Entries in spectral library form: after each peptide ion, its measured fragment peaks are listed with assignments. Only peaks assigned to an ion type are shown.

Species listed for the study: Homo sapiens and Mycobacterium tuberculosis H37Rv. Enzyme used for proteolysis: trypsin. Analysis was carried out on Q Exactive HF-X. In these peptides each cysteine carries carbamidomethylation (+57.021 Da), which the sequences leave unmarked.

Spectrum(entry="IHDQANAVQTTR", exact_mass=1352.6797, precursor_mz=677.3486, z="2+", moz=[110.0720,175.1190,223.1570,251.1510,253.0940,366.1770,505.2770,620.8060,675.3810,789.4250,860.4570,971.4900,988.5200,1086.5190,1103.5470], rel=[30,9,12,58,15,11,6,69,6,21,20,8,32,8,100], assignment=["H immonium","y1","a2","b2","internal-HD","b3","y4","y11^2","y6","y7","y8","y9-NH3","y9","y10-NH3","y10"])
Estimated confidence: confident

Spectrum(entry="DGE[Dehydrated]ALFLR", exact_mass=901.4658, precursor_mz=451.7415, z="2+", moz=[120.0810,145.0610,173.0550,175.1190,185.1280,284.0880,288.2030,327.1300,337.1140,355.1250,435.2710,548.3550,619.3930,730.4240,787.4520], rel=[38,17,19,89,15,46,39,23,14,24,100,67,27,57,15], assignment=["F immonium","a2","b2","y1","internal-AL","b3","y2","a4","b4-H2O","b4","y3","y4","y5","y6","y7"])
Estimated confidence: probable

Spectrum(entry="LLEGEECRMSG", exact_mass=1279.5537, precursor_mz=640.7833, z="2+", moz=[199.1810,215.1390,227.1760,243.1340,356.2200,518.6930,527.7010,610.2450,739.2880,868.3300,908.3240,925.3510,1036.3820,1037.3700,1054.3920,1167.4810], rel=[100,5,44,8,6,5,5,10,8,7,15,52,11,24,84,11], assignment=["a2","internal-LE-CO","b2","internal-LE","b3","y9-H2O^2","y9^2","y5","y6","y7","y8-NH3","y8","y9-H2O","y9-NH3","y9","y10"])
Estimated confidence: confident